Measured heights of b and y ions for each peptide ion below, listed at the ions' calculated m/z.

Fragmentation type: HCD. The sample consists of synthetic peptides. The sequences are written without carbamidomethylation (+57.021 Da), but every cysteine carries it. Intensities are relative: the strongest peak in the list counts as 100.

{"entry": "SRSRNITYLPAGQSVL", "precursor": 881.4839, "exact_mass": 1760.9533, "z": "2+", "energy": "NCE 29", "Mz": [231.170, 244.140, 487.274, 546.301, 594.828, 601.316, 630.346, 658.857, 671.372, 722.886, 766.402, 784.456, 815.937, 978.512, 1091.596], "i": [8.2, 12.5, 12.9, 21.9, 7.8, 10.7, 20.1, 15.4, 100.0, 61.4, 74.3, 22.5, 42.2, 9.6, 20.6], "ion": ["y_2+", "b_2+", "b_4+", "b_9++", "b_10++", "b_5+", "b_11++", "b_12++", "y_7+", "b_13++", "b_14++", "y_8+", "b_15++", "b_8+", "b_9+"]}

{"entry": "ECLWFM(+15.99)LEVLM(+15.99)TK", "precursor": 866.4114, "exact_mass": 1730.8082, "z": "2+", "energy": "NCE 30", "Mz": [147.113, 248.160, 290.081, 395.196, 403.165, 508.280, 589.244, 607.348, 736.391, 849.475, 996.510, 1143.579, 1329.658, 1442.742], "i": [12.8, 11.3, 83.8, 40.8, 65.6, 50.4, 14.7, 13.0, 15.7, 39.9, 71.5, 100.0, 57.1, 18.1], "ion": ["y_1+", "y_2+", "b_2+", "y_3+", "b_3+", "y_4+", "b_4+", "y_5+", "y_6+", "y_7+", "y_8+", "y_9+", "y_10+", "y_11+"]}

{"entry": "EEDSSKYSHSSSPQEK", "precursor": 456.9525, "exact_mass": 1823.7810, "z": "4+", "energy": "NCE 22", "Mz": [147.113, 251.137, 276.155, 404.214, 426.542, 450.215, 455.553, 484.564, 493.731, 501.267, 522.906, 565.920, 575.262, 675.331, 762.363], "i": [3.1, 16.5, 4.9, 4.3, 5.4, 3.2, 22.3, 57.9, 7.2, 13.1, 100.0, 11.3, 10.6, 3.1, 4.7], "ion": ["y_1+", "y_4++", "y_2+", "y_3+", "y_11+++", "y_8++", "y_12+++", "y_13+++", "y_9++", "y_4+", "y_14+++", "y_15+++", "y_10++", "y_6+", "y_7+"]}

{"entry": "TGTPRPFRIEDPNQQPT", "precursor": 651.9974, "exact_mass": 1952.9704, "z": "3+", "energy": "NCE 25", "Mz": [120.066, 159.076, 217.118, 260.124, 345.177, 357.177, 578.317, 635.831, 684.357, 741.378, 805.408, 847.934, 869.437, 1270.654], "i": [1.3, 0.7, 55.4, 0.7, 1.4, 0.4, 1.6, 20.5, 2.5, 12.3, 22.4, 2.8, 100.0, 2.3], "ion": ["y_1+", "b_2+", "y_2+", "b_3+", "y_3+", "b_4+", "b_10++", "b_11++", "b_12++", "b_13++", "b_14++", "y_14++", "b_15++", "b_11+"]}

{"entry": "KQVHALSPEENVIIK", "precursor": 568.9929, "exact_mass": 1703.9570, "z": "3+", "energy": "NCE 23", "Mz": [147.113, 247.148, 260.197, 282.666, 339.208, 356.229, 373.281, 382.724, 422.742, 431.251, 471.269, 493.288, 495.772, 514.785, 560.293, 564.325, 571.327, 586.392, 606.845, 617.315, 666.849, 675.375, 677.409, 715.435, 723.391, 724.909, 764.441, 779.933, 788.938, 844.477, 941.530, 1028.562, 1141.646], "i": [6.2, 3.3, 4.9, 8.9, 27.2, 1.9, 2.1, 61.5, 1.0, 3.8, 100.0, 6.9, 8.0, 34.4, 6.2, 12.8, 1.6, 4.1, 1.5, 4.4, 8.5, 3.7, 14.4, 7.8, 5.9, 1.5, 27.0, 4.2, 6.2, 5.7, 35.2, 16.2, 2.1], "ion": ["y_1+", "b_4++", "y_2+", "b_5++", "b_6++", "b_3+", "y_3+", "b_7++", "y_7++", "b_8++", "y_8++", "b_4+", "b_9++", "y_9++", "b_10++", "b_5+", "y_10++", "y_5+", "y_11++", "b_11++", "b_12++", "y_12++", "b_6+", "y_6+", "b_13++", "y_13++", "b_7+", "b_14++", "y_14++", "y_7+", "y_8+", "y_9+", "y_10+"]}

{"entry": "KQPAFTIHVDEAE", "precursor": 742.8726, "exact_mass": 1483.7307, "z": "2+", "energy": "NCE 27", "Mz": [148.060, 219.098, 257.161, 425.251, 462.259, 463.167, 511.793, 562.235, 569.306, 614.796, 633.828, 669.346, 678.825, 699.294, 786.451, 812.378, 913.426, 923.510, 1022.578, 1060.495, 1131.532, 1137.605, 1228.584, 1356.643], "i": [15.2, 10.4, 39.7, 3.1, 13.9, 4.0, 5.8, 3.4, 12.5, 16.6, 44.8, 58.1, 4.4, 36.9, 9.9, 7.6, 12.6, 9.0, 9.2, 9.6, 5.3, 3.9, 100.0, 3.8], "ion": ["y_1+", "y_2+", "b_2+", "b_4+", "b_8++", "y_4+", "b_9++", "y_5+", "b_10++", "y_11++", "b_11++", "b_12++", "y_12++", "y_6+", "b_7+", "y_7+", "y_8+", "b_8+", "b_9+", "y_9+", "y_10+", "b_10+", "y_11+", "y_12+"]}

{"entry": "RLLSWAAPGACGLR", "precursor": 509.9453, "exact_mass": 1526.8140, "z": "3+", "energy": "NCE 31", "Mz": [175.119, 253.131, 288.203, 288.650, 317.160, 328.698, 345.224, 364.216, 365.687, 383.277, 399.735, 401.205, 470.309, 505.255, 573.280, 576.292, 633.314, 656.388, 727.425, 730.366, 798.462, 801.404, 872.441, 952.536, 1023.573], "i": [4.5, 0.6, 0.7, 0.3, 0.3, 3.5, 3.2, 3.4, 100.0, 2.7, 0.7, 4.8, 5.3, 7.0, 0.4, 7.7, 32.7, 19.9, 48.7, 82.1, 33.5, 5.4, 1.2, 0.3, 0.2], "ion": ["y_1+", "y_4++", "y_2+", "y_5++", "y_6++", "b_5++", "y_3+", "b_6++", "y_7++", "b_3+", "b_7++", "y_8++", "b_4+", "y_4+", "y_11++", "y_5+", "y_6+", "b_5+", "b_6+", "y_7+", "b_7+", "y_8+", "y_9+", "b_9+", "b_10+"]}